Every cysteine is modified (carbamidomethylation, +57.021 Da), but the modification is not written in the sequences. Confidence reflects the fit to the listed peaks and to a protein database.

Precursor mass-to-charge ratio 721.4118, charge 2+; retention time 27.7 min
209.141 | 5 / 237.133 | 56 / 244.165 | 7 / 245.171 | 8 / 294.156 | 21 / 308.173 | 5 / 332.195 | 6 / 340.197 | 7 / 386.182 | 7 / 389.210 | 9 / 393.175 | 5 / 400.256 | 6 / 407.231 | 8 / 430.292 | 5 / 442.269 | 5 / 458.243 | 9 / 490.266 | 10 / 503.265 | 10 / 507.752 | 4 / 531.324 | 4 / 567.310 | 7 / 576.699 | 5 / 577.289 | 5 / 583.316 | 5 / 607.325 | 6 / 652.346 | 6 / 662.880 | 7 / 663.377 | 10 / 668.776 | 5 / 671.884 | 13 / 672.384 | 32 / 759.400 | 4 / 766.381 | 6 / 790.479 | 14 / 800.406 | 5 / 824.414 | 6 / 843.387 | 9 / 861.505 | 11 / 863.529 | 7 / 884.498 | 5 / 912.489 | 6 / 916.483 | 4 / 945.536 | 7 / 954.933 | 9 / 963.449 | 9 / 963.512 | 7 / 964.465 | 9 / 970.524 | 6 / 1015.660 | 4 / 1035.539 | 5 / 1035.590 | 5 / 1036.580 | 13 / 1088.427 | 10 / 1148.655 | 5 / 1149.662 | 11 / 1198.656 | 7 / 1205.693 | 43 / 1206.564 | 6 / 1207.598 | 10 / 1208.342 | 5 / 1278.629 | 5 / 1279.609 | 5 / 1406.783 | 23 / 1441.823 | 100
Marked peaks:
mz,ion
209.141,a2
237.133,b2
244.165,y2
294.156,b3
308.173,internal HGL
332.195,internal AFL
393.175,internal SSAF
400.256,internal LTGK
652.346,b7
662.880,y13-H2O(2+)
663.377,y13-NH3(2+)
671.884,y13(2+)
790.479,y7
861.505,y8
884.498,a9
912.489,b9
1035.590,y10
1148.655,y11
1198.656,b12
1205.693,y12
1441.823,precursor
Interpretation: VHGLSSAFLTGKPK [99%]
Elemental formula: C66H108N18O18 | Mass error: +0.1 ppm | Explained intensity: 51% | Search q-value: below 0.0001 | From protein: DNA polymerase III subunit epsilon (dnaQ, A0A0H3C3K6)

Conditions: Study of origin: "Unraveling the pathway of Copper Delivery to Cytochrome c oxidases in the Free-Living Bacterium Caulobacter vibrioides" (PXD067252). Sample: Caulobacter vibrioides NA1000. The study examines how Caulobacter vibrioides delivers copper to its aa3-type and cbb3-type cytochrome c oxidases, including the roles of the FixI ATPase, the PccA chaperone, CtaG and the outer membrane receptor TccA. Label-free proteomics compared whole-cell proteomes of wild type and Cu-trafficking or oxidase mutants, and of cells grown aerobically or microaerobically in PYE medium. The sample: strain: NA1000; material: whole cells. Protein cleavage by trypsin. Data were collected on timsTOF Pro.